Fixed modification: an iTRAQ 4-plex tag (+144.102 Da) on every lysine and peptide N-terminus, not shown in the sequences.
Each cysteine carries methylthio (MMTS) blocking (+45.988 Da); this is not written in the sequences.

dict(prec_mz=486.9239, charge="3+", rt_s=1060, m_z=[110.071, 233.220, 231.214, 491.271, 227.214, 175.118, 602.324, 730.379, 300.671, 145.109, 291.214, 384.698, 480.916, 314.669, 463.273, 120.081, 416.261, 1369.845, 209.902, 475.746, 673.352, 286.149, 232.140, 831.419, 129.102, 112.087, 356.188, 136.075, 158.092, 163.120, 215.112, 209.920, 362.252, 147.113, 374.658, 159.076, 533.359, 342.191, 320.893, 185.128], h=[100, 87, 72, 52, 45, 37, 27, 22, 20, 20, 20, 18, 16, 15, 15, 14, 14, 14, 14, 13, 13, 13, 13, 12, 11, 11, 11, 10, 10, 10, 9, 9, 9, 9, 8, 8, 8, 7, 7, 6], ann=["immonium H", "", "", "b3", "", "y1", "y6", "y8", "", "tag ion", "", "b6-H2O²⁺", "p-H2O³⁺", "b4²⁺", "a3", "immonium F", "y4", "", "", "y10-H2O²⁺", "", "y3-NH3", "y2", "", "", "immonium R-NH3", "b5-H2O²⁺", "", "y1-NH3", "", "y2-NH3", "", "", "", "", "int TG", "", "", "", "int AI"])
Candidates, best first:
#1 FAQHTGAN[Deamidated]AIAGR [very likely]
Mods: deamidation on N8
Molecular formula: C60[13C]3H99N20[15N]O19
Theoretical neutral mass: 1457.7497 Da
Explained intensity: 54%
Backbone bonds with an ion: 7 of 12
Observed mass: 1457.750 Da

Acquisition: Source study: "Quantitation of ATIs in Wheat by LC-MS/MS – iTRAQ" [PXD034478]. The study covers Triticum aestivum and Triticum turgidum subsp. durum. The sample: material: wholemeal flour (grain); extract: total extractable protein (50% 1-propanol, Tris-HCl, DTT), tryptic peptides; itraq mix: control cultivar (114, 116) and ATI-silenced line (115, 117). Digestion of the proteins employed trypsin. Spectra from Q Exactive HF.